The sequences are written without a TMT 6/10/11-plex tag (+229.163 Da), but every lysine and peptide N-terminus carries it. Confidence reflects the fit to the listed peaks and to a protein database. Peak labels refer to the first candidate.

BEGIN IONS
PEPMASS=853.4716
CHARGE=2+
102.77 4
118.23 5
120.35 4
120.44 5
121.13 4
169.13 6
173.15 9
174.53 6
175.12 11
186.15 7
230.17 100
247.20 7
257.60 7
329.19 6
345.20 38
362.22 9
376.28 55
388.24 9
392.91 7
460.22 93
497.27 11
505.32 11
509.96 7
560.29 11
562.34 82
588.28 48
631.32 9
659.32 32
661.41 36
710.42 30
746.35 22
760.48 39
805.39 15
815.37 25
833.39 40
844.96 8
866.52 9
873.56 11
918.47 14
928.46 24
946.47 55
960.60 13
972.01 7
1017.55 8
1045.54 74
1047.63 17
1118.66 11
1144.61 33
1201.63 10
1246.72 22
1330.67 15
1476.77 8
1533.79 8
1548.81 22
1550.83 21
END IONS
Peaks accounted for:
376.28 y1 +K
505.32 y2 +E
562.34 y3 +G
661.41 y4 +V
760.48 y5 +V
873.56 y6 +L
960.60 y7 +S
1047.63 y8 +S
1118.66 y9 +A
1246.72 y10 +Q
345.20 b1 +D
460.22 b2 +D
588.28 b3 +Q
659.32 b4 +A
746.35 b5 +S
833.39 b6 +S
946.47 b7 +L
1045.54 b8 +V
1144.61 b9 +V
1201.63 b10 +G
1330.67 b11 +E
815.37 b6-H2O
928.46 b7-H2O
560.29 a3
631.32 a4
805.39 a6
918.47 a7
1017.55 a8
844.96 p-NH3++
230.17 whole tag
Peptide matches:
* DDQASSLVVGEK [0.99]
Modified residues: only the fixed ones
Formula: C67[13C]8H126N16[15N]2O26
Calculated mass: 1704.9300 Da
Mass error: -0.8 ppm
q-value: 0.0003
Species: Canis lupus

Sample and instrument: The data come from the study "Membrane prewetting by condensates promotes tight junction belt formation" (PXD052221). Taxon: Canis lupus familiaris. APEX2 biotin-phenol labelling, SP3 digestion with trypsin, TMT10plex labelling, high-pH fractionation into 6 fractions, nanoLC on Orbitrap Fusion Lumos, data-dependent acquisition. Sample details: strain: MDCK-II. The proteins were cleaved with trypsin. Measured on Orbitrap Fusion Lumos.